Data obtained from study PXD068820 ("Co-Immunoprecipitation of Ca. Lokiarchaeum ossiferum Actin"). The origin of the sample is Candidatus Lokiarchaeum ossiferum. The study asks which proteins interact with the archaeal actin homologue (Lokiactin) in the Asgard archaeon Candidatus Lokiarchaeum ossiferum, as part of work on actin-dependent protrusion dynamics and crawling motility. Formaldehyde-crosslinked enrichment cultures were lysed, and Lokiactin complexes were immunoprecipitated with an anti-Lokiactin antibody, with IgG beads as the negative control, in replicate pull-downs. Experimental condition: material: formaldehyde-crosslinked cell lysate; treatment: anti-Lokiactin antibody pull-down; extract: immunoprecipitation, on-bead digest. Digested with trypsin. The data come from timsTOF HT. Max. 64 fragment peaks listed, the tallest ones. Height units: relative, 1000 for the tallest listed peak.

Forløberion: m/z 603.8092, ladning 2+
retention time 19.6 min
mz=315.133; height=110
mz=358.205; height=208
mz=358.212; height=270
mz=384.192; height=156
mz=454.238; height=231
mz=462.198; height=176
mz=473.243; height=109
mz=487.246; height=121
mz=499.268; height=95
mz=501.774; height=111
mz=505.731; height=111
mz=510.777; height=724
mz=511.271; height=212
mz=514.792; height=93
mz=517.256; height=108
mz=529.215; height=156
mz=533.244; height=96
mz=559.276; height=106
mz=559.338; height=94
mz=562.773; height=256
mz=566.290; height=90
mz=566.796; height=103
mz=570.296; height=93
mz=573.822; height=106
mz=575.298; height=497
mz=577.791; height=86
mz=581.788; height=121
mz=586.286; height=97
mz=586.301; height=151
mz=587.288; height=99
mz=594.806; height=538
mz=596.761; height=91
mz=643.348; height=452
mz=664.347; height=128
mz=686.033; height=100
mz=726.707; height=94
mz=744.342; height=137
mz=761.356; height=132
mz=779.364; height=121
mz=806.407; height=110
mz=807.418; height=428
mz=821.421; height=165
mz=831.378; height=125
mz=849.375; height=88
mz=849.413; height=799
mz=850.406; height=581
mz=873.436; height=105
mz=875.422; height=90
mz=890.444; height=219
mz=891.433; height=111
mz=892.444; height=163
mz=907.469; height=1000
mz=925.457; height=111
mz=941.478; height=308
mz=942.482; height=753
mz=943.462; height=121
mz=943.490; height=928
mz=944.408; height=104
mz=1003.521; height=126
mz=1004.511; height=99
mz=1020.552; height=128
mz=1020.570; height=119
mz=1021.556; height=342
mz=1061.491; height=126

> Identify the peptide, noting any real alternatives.
#1 GEITYREPNK (confidence 0.99)

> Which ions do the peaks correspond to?
358.212 y3
487.246 y4
643.348 y5
806.407 y6
907.469 y7
454.238 y7(2+)
1020.552 y8
510.777 y8(2+)
575.298 y9(2+)
849.413 b7
890.444 y7-NH3
1003.521 y8-NH3
501.774 y8-H2O(2+)
566.290 y9-H2O(2+)
566.796 y9-NH3(2+)
821.421 a7
594.806 precursor-H2O(2+)

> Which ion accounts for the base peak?
The ion observed at m/z 907.469 is y7. It represents the last 7 residues (TYREPNK), charge 1+.

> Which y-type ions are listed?
y3, y4, y5, y6, y7, y8 and y9.

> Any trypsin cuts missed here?
1: after R6.